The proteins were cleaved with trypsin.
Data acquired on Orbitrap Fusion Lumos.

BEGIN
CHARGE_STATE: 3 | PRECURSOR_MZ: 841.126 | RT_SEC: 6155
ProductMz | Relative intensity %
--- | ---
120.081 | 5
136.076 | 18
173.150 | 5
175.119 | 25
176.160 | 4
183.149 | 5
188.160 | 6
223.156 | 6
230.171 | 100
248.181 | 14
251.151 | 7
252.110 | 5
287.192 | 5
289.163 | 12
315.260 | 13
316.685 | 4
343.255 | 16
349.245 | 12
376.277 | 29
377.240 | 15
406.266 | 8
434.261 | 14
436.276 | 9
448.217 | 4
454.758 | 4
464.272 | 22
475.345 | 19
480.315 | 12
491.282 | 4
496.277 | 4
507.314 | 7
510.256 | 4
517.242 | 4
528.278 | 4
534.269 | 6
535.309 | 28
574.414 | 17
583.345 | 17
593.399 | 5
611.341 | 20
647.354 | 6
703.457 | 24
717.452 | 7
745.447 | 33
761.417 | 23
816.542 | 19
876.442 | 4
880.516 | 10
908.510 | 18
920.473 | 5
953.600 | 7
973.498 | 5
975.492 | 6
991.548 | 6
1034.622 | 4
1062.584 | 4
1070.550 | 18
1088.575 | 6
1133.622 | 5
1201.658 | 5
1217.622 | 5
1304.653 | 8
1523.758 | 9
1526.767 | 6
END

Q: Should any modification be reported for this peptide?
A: Yes, it is modified: a TMT 6/10/11-plex tag on the N-terminus, oxidation on M7 and a TMT 6/10/11-plex tag on K18.

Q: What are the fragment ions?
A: Imm-F 120.081 | Imm-Y 136.076 | tag ion 230.171 | b_1 287.192 | y_1 376.277 | a_2 406.266 | b_2 434.261 | y_2 475.345 | a_3 507.314 | b_3 535.309 | y_3 574.414 | y_4 703.457 | a_5 717.452 | b_5 745.447 | y_5 816.542 | a_6 880.516 | b_6 908.510 | y_6 953.600 | b_7-CH4SO 991.548 | b_8-CH4SO 1062.584 | b_9-CH4SO 1133.622

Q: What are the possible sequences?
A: (tmt)-GFTPLYM(ox)AAQENHLEVVK(tmt)
Probability correct: 0.99
Probable co-eluting peptide: (tmt)-FSFPPDTVIGSER/2 at m/z 840.95, with y_1 175.119 | y_4 448.217 | b_2 464.272 | b_3 611.341 | y_7 761.417 | y_8 876.442 | b_6 920.473 | y_9 973.498 | y_10 1070.550 | y_11 1217.622 | y_12 1304.653